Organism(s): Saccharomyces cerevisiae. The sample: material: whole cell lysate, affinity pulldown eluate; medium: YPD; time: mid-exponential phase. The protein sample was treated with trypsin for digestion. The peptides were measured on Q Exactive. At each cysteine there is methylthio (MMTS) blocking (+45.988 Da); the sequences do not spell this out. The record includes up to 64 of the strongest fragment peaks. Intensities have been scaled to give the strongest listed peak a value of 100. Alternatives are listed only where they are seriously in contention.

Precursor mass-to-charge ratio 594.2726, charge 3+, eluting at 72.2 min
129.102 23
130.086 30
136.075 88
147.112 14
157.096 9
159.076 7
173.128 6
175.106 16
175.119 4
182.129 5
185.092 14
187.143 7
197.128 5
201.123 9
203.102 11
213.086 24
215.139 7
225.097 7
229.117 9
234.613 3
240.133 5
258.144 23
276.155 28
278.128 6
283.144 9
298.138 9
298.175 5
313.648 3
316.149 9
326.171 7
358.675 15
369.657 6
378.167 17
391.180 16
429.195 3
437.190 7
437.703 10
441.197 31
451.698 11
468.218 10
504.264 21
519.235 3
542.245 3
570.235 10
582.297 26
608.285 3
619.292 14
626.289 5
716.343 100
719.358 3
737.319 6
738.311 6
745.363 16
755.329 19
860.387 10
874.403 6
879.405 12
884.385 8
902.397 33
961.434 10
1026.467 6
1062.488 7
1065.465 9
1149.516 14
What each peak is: 147.112 is y1; 276.155 is y2; 391.180 is y3; 504.264 is y4; 619.292 is y5; 716.343 is y6; 358.675 is y6^2; 879.405 is y7; 1026.467 is y8; 468.218 is b4; 234.613 is b4^2; 278.128 is b5^2; 626.289 is b6; 313.648 is b6^2; 755.329 is b7; 378.167 is b7^2; 902.397 is b8; 451.698 is b8^2; 1065.465 is b9; 129.102 is y1-H2O; 130.086 is y1-NH3; 258.144 is y2-H2O; 737.319 is b7-H2O; 369.657 is b7-NH3^2; 884.385 is b8-H2O; 874.403 is a8; 159.076 is int(SA); 185.092 is int(PD-CO); 201.123 is int(DI-CO); 213.086 is int(PD); 225.097 is int(SH); 229.117 is int(DI); 326.171 is int(PDI); 441.197 is int(PDID); 570.235 is int(PDIDE); 136.075 is imm(Y)
Putative IDs:
* KDSHSAEFYPDIDEK | confident, 99%
Precursor error: +0.5 ppm
Matched intensity: 74%
Cleavages seen: 11 of 14
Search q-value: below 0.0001
From protein: CTP synthase 1 (URA7, P28274)
Organism: Saccharomyces cerevisiae
Order not fixed by the main ion series: K1-H4
Probable co-eluting peptide: TTLDSLSTTDYPNSHK (3+), giving 203.102 is b2; 582.297 is y5; 745.363 is y6; 860.387 is y7; 961.434 is y8; 1149.516 is y10